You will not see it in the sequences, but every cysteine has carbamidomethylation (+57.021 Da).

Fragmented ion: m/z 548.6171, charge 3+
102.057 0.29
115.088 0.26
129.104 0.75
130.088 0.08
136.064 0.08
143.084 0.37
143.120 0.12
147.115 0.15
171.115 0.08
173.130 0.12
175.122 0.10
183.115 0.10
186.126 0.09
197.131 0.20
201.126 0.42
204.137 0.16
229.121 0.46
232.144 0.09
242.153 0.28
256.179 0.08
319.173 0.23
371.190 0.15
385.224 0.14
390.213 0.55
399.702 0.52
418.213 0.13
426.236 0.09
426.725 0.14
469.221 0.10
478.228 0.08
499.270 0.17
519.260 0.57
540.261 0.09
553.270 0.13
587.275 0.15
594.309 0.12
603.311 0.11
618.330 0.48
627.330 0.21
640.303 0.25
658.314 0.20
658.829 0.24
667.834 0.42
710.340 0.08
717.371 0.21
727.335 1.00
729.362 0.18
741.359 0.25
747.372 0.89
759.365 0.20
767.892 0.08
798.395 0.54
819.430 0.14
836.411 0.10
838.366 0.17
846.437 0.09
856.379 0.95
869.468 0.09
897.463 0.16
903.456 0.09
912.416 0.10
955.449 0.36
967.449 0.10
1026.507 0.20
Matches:
#1 RVENQNGVEVEASGR [0.99]
Calculated mass: 1642.8023 Da | Precursor mass error: +16.5 ppm | Matched intensity: 39% | Backbone bonds with an ion: 13 of 14 | Observed mass: 1642.829 Da | Order not shown by the fragments: R1-V2
Annotated peaks: Imm-E = 102.06; y1 = 175.12; y2 = 232.14; b2 = 256.18; y3 = 319.17; b6++ = 371.19; b3 = 385.22; y4 = 390.21; b7++ = 399.70; b4 = 499.27; y5 = 519.26; y6 = 618.33; b5 = 627.33; y7-H2O = 729.36; b6 = 741.36; y7 = 747.37; b7 = 798.40; y8 = 846.44; a8 = 869.47; b8 = 897.46; y9 = 903.46; b9 = 1026.51
Looks chimeric with: AAVESSYADGK, charge 2, m/z 549.27; its peaks: b2 = 143.08; y1 = 147.12; y2 = 204.14; b3 = 242.15; y5 = 553.27; y6 = 640.30; y7 = 727.34; y8 = 856.38; y9 = 955.45

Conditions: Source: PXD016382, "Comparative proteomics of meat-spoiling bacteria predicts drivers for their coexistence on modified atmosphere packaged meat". The sample: material: bacterial cells; medium: meat simulation medium; time: exponential growth phase. Digest: trypsin. MS instrument: Q Exactive HF-X | fragmentation: HCD.